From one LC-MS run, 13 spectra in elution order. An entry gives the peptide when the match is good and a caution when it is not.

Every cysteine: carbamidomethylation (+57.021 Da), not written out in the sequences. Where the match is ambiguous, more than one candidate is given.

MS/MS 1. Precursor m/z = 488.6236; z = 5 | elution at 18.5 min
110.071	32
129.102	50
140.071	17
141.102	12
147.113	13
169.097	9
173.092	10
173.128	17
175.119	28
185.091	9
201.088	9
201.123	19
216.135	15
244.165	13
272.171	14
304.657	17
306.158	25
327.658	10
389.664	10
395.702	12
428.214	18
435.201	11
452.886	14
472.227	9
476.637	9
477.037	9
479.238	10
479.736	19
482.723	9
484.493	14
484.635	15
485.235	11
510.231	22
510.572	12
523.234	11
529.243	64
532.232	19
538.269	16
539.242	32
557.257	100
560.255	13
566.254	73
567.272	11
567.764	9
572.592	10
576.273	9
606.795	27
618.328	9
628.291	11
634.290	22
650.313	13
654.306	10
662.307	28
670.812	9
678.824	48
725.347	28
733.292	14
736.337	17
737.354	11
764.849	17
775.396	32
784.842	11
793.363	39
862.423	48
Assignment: ETSKE[Dehydrated]PAEGGDGSHRLGDAQEMR
Reliability: 30%
Other candidates: ET[Dehydrated]SKEPAEGGDGSHRLGDAQEMR (confidence 30%); ETS[Dehydrated]KEPAEGGDGSHRLGDAQEMR (confidence 15%); E[Dehydrated]TSKEPAEGGDGSHRLGDAQEMR (confidence 10%); another sequence or form (confidence 15%)
Source protein: Synaptic vesicle membrane protein VAT-1 homolog-like (Vat1l, Q80TB8)
Identified fragments under the best match: 175.119 -> y(1), 306.158 -> y(2), 435.201 -> y(3), 634.290 -> y(5), 538.269 -> y(9)^2, 606.795 -> y(10)^2, 650.313 -> y(11)^2, 678.824 -> y(12)^2, 452.886 -> y(12)^3, 736.337 -> y(13)^2, 764.849 -> y(14)^2, 510.231 -> y(14)^3, 793.363 -> y(15)^2, 529.243 -> y(15)^3, 628.291 -> y(18)^3, 557.257 -> b(5), 654.306 -> b(6), 327.658 -> b(6)^2, 725.347 -> b(7), 784.842 -> y(15)-17^2, 428.214 -> b(4)-18, 539.242 -> b(5)-18, 141.102 -> PA-28 internal, 169.097 -> PA internal, 173.092 -> AE-28 internal, 201.088 -> AE internal, 216.135 -> SK internal, 110.071 -> Imm-H

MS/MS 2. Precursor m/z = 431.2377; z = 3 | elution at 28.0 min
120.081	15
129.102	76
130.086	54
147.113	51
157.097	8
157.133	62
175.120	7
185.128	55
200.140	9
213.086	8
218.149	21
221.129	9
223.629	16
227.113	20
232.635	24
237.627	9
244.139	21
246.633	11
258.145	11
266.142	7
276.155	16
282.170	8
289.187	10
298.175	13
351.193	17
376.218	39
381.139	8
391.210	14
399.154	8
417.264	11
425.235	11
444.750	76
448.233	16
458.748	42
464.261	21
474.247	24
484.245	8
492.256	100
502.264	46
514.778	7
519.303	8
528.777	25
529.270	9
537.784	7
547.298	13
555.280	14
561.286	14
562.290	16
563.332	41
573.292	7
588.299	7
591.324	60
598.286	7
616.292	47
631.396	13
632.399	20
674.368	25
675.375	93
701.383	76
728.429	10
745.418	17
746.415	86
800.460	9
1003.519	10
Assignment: SRFTVLT[Dehydrated]ESAAK
Reliability: 65%
Other candidates: SRFTVLTE[Dehydrated]SAAK (confidence 25%)
Identified fragments under the best match: 147.113 -> y(1), 218.149 -> y(2), 289.187 -> y(3), 376.218 -> y(4), 588.299 -> y(6), 701.383 -> y(7), 351.193 -> y(7)^2, 244.139 -> b(2), 391.210 -> b(3), 492.256 -> b(4), 246.633 -> b(4)^2, 591.324 -> b(5), 458.748 -> b(8)^2, 1003.519 -> b(9), 502.264 -> b(9)^2, 537.784 -> b(10)^2, 129.102 -> y(1)-18, 130.086 -> y(1)-17, 200.140 -> y(2)-18, 227.113 -> b(2)-17, 474.247 -> b(4)-18, 237.627 -> b(4)-18^2, 528.777 -> b(10)-18^2, 529.270 -> b(10)-17^2, 464.261 -> a(4), 563.332 -> a(5), 425.235 -> parent-18^3, 213.086 -> T[Dehydrated]E internal, 120.081 -> Imm-F

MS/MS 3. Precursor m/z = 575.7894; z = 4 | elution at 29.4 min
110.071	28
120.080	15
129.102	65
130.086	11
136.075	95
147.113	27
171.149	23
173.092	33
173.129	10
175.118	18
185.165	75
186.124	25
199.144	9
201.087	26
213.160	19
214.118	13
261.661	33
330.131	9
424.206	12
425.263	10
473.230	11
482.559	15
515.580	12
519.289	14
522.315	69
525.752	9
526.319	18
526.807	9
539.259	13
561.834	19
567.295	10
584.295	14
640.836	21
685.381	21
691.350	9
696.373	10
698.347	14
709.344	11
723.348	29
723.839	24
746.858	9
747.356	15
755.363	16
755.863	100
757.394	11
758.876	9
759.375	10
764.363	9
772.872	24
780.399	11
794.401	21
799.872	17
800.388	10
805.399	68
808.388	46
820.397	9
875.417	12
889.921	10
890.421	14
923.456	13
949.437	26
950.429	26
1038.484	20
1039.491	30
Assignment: none found

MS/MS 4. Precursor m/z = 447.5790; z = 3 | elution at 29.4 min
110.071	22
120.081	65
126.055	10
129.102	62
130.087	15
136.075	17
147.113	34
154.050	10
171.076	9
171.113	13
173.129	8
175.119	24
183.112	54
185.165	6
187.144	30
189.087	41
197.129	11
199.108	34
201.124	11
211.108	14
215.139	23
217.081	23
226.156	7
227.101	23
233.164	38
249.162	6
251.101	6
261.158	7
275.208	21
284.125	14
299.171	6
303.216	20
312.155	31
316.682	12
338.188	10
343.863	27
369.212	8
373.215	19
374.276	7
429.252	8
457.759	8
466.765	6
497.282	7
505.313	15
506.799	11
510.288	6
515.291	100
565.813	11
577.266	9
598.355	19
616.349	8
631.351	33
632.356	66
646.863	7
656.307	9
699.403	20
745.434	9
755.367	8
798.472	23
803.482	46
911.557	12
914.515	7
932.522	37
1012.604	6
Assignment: [Glu->pyro-Glu]-EVTPEGLQMVKK
Reliability: 70%
Other candidates: another sequence or form (confidence 30%)
Identified fragments: 147.113 -> y(1), 275.208 -> y(2), 374.276 -> y(3), 505.313 -> y(4), 803.482 -> y(7), 932.522 -> y(8), 466.765 -> y(8)^2, 515.291 -> y(9)^2, 343.863 -> y(9)^3, 565.813 -> y(10)^2, 211.108 -> b(2), 312.155 -> b(3), 129.102 -> y(1)-18, 130.087 -> y(1)-17, 616.349 -> y(5)-17, 914.515 -> y(8)-18, 457.759 -> y(8)-18^2, 577.266 -> b(6)-18, 183.112 -> a(2), 284.125 -> PEG internal, 299.171 -> GLQ internal, 656.307 -> PEGLQM internal

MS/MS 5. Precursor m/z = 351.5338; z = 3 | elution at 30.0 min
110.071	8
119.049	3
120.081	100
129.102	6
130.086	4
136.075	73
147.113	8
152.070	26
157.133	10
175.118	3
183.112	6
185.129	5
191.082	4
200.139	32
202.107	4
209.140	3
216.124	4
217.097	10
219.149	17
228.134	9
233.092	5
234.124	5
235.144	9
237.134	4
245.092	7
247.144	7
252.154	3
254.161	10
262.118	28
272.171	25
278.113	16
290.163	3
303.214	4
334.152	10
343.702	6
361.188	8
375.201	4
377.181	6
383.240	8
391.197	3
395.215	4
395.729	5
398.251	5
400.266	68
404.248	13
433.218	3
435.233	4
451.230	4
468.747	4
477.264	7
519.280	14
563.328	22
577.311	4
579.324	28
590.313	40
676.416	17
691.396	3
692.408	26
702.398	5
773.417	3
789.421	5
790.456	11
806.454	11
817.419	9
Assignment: not identified

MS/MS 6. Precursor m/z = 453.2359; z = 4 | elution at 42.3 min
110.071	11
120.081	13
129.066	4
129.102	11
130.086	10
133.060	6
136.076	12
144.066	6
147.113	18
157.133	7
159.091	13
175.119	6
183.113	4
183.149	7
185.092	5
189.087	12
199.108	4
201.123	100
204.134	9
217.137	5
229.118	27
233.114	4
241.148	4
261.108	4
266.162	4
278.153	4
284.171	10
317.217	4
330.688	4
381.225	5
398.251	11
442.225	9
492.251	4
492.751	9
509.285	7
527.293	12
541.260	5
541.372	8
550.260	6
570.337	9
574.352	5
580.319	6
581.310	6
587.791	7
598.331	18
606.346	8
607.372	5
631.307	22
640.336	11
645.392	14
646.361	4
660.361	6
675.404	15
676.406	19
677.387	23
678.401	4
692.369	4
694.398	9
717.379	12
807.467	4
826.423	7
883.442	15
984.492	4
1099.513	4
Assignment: QRLQ[Deamidated]ALDTGWNELHK
Reliability: 85%
Other candidates: Q[Deamidated]RLQALDTGWNELHK (confidence 15%)
Elemental formula: C79H124N24O25
Identified fragments under the best match: 147.113 -> y(1), 284.171 -> y(2), 640.336 -> y(5), 826.423 -> y(6), 883.442 -> y(7), 442.225 -> y(7)^2, 1099.513 -> y(9), 550.260 -> y(9)^2, 398.251 -> b(3), 527.293 -> b(4), 598.331 -> b(5), 492.751 -> b(9)^2, 129.102 -> y(1)-18, 130.086 -> y(1)-17, 266.162 -> y(2)-18, 541.260 -> y(9)-18^2, 381.225 -> b(3)-17, 509.285 -> b(4)-18, 580.319 -> b(5)-18, 581.310 -> b(5)-17, 570.337 -> a(5), 110.071 -> Imm-H, 159.091 -> Imm-W

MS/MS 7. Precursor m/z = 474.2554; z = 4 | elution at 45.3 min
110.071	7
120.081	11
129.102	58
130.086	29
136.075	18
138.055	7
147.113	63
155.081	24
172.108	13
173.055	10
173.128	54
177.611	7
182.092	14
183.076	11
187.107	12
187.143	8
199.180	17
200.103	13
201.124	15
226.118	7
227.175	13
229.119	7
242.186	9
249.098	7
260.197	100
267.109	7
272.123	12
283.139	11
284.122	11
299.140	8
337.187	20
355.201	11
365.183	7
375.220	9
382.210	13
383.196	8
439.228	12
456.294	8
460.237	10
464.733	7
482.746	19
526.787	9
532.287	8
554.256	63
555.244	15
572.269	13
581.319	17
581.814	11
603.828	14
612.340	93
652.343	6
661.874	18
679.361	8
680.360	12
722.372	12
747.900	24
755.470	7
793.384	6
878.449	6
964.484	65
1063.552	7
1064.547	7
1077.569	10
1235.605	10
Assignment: QATVGDVNT[Dehydrated]DRPGLLDLK
Reliability: 60%
Other candidates: QATVGDVNTD[Dehydrated]RPGLLDLK (confidence 25%); another sequence or form (confidence 15%)
Source protein: Acyl-CoA-binding protein (Dbi, P31786)
Identified fragments under the best match: 147.113 -> y(1), 260.197 -> y(2), 375.220 -> y(3), 755.470 -> y(7), 612.340 -> y(11)^2, 661.874 -> y(12)^2, 747.900 -> y(14)^2, 200.103 -> b(2), 572.269 -> b(6), 129.102 -> y(1)-18, 130.086 -> y(1)-17, 242.186 -> y(2)-18, 603.828 -> y(11)-17^2, 182.092 -> b(2)-18, 183.076 -> b(2)-17, 283.139 -> b(3)-18, 284.122 -> b(3)-17, 382.210 -> b(4)-18, 383.196 -> b(4)-17, 439.228 -> b(5)-18, 554.256 -> b(6)-18, 555.244 -> b(6)-17, 172.108 -> a(2), 155.081 -> PG internal, 173.055 -> GD internal, 173.128 -> TV-28 internal, 199.180 -> LL-28 internal, 201.124 -> TV internal, 227.175 -> LL internal, 229.119 -> LD internal, 272.123 -> VGD internal

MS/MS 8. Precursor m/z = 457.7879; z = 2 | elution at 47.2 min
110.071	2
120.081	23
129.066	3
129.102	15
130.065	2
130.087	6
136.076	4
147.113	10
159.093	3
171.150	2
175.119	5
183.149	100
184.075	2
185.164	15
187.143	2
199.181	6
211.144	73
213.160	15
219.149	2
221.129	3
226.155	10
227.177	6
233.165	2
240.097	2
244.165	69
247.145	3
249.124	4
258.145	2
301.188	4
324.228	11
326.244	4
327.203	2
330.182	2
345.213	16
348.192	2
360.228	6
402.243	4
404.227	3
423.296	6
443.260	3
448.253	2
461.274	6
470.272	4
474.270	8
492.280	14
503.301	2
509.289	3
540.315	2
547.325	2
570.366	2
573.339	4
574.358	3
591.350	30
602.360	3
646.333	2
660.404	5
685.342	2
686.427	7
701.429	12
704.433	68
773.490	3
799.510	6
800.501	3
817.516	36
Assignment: PLIVFTPK
Reliability: 99%
Other candidates: none in contention
Elemental formula: C46H75N9O10
Identified fragments: 147.113 -> y(1), 244.165 -> y(2), 345.213 -> y(3), 492.280 -> y(4), 591.350 -> y(5), 704.433 -> y(6), 817.516 -> y(7), 211.144 -> b(2), 324.228 -> b(3), 423.296 -> b(4), 570.366 -> b(5), 129.102 -> y(1)-18, 130.087 -> y(1)-17, 226.155 -> y(2)-18, 327.203 -> y(3)-18, 474.270 -> y(4)-18, 573.339 -> y(5)-18, 686.427 -> y(6)-18, 799.510 -> y(7)-18, 183.149 -> a(2), 185.164 -> IV-28 internal, 199.181 -> LI-28 internal, 213.160 -> IV internal, 219.149 -> VF-28 internal, 221.129 -> FT-28 internal, 227.177 -> LI internal, 247.145 -> VF internal, 249.124 -> FT internal, 326.244 -> LIV internal, 330.182 -> VFT-18 internal, 348.192 -> VFT internal, 360.228 -> IVF internal, 461.274 -> IVFT internal, 120.081 -> Imm-F

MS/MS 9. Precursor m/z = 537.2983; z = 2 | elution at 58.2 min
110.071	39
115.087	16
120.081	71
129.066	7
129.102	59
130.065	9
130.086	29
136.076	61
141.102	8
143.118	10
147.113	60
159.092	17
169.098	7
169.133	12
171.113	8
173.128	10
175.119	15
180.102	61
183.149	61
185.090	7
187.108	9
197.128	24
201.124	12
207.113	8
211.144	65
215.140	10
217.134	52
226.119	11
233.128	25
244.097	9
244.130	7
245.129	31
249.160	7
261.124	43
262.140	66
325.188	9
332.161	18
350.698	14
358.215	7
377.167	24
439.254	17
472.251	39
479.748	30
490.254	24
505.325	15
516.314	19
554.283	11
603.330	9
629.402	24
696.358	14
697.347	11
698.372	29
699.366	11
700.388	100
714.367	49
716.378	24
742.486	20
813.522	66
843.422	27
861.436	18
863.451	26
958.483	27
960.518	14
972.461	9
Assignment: LPFP[Oxidation]IIDDK
Reliability: 65%
Other candidates: another sequence or form (confidence 35%)
Identified fragments: 147.113 -> y(1), 262.140 -> y(2), 377.167 -> y(3), 490.254 -> y(4), 603.330 -> y(5), 716.378 -> y(6), 863.451 -> y(7), 960.518 -> y(8), 211.144 -> b(2), 358.215 -> b(3), 129.102 -> y(1)-18, 130.086 -> y(1)-17, 244.130 -> y(2)-18, 698.372 -> y(6)-18, 699.366 -> y(6)-17, 472.251 -> y(8)-17^2, 183.149 -> a(2), 120.081 -> Imm-F

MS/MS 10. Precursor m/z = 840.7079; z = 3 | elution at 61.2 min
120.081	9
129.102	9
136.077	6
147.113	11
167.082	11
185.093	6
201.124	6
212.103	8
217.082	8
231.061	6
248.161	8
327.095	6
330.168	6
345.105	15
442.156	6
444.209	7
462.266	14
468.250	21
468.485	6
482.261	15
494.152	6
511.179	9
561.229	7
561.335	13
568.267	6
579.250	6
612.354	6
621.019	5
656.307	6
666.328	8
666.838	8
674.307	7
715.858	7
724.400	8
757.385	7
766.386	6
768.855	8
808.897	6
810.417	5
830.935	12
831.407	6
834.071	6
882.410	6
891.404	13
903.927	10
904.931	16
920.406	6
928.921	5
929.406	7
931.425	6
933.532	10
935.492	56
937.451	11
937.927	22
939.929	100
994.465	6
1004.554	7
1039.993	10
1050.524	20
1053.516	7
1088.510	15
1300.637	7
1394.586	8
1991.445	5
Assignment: DDNPSLPPFE[Dehydrated]RPEAEAMCTSFK
Reliability: 10%
Other candidates: DDNPSLPPFERPE[Dehydrated]AEAMCTSFK (confidence 10%); DDNPSLPPFERPEAE[Dehydrated]AMCTSFK (confidence 10%); another sequence or form (confidence 70%)
Identified fragments under the best match: 147.113 -> y(1), 482.261 -> y(4), 891.404 -> y(15)^2, 1039.993 -> y(18)^2, 1088.510 -> y(19)^2, 231.061 -> b(2), 345.105 -> b(3), 442.156 -> b(4), 674.307 -> b(12)^2, 939.929 -> b(17)^2, 129.102 -> y(1)-18, 882.410 -> y(15)-18^2, 931.425 -> y(16)-17^2, 327.095 -> b(3)-18, 511.179 -> b(5)-18, 120.081 -> Imm-F

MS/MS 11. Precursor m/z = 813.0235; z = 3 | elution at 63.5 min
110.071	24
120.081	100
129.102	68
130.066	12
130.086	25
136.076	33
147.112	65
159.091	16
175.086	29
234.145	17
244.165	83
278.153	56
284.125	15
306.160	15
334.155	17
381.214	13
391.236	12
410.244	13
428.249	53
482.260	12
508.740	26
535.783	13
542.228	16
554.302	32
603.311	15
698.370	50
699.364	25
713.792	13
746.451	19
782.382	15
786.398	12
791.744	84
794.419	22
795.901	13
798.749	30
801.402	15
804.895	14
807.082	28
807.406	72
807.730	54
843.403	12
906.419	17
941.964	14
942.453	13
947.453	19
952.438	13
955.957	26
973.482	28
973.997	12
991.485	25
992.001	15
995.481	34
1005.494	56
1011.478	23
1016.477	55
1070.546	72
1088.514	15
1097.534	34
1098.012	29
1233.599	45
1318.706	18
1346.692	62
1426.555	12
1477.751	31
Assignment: FWAHEHW[Dioxidation]GLDDPADVM[Oxidation]TFSK
Reliability: 35%
Other candidates: another sequence or form (confidence 65%)
Identified fragments: 147.112 -> y(1), 234.145 -> y(2), 381.214 -> y(3), 482.260 -> y(4), 843.403 -> y(7), 1011.478 -> y(9), 334.155 -> b(2), 542.228 -> b(8)^2, 713.792 -> b(11)^2, 129.102 -> y(1)-18, 130.086 -> y(1)-17, 306.160 -> a(2), 110.071 -> Imm-H, 120.081 -> Imm-F, 159.091 -> Imm-W

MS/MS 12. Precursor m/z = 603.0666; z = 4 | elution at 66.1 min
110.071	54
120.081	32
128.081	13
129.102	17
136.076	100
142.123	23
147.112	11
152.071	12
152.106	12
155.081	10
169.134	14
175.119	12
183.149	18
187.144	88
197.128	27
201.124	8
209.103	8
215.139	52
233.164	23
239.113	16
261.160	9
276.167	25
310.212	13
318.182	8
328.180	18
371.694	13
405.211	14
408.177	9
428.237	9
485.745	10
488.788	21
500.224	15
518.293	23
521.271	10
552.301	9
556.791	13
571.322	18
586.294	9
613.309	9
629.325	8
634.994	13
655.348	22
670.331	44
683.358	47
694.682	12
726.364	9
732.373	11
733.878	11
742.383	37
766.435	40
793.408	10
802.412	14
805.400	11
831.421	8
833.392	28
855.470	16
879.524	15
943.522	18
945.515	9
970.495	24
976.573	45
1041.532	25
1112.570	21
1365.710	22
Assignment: unassigned

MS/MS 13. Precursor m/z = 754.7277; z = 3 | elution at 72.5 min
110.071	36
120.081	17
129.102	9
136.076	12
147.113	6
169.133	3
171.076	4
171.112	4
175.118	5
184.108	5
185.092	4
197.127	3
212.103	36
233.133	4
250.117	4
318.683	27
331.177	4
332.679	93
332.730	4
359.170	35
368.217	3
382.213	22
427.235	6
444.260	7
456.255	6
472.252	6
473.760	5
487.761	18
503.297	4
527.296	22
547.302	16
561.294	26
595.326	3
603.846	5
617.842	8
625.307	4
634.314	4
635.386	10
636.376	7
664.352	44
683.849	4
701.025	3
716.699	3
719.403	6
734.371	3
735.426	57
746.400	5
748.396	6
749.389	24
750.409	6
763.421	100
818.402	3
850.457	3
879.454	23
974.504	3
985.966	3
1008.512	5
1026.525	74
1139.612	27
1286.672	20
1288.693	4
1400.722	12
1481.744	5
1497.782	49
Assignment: RVAEAHVPNFIFDEFRTVL with an M+2 precursor
Reliability: 90%
Other candidates: none in contention
Elemental formula: C105H158N28O28
Identified fragments: 635.386 -> y(5), 879.454 -> y(7), 1026.525 -> y(8), 1139.612 -> y(9), 1286.672 -> y(10), 1400.722 -> y(11), 1497.782 -> y(12), 749.389 -> y(12)^2, 456.255 -> b(4), 527.296 -> b(5), 664.352 -> b(6), 332.679 -> b(6)^2, 763.421 -> b(7), 382.213 -> b(7)^2, 974.504 -> b(9), 487.761 -> b(9)^2, 561.294 -> b(10)^2, 617.842 -> b(11)^2, 1008.512 -> y(8)-18, 120.081 -> b(2)-17^2, 746.400 -> b(7)-17, 735.426 -> a(7), 748.396 -> parent-17^3, 169.133 -> VP-28 internal, 171.112 -> VA internal, 184.108 -> PN-28 internal, 197.127 -> VP internal, 212.103 -> PN internal, 359.170 -> PNF internal, 472.252 -> PNFI internal, 110.071 -> Imm-H

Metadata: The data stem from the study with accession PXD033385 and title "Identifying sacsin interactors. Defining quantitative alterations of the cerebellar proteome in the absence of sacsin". The study covers Homo sapiens and Mus musculus. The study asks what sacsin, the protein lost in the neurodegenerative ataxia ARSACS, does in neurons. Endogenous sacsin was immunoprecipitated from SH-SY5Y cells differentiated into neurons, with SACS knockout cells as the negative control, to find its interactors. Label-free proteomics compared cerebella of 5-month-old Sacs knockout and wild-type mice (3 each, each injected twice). The protein sample was treated with trypsin for digestion. Frag. method: HCD.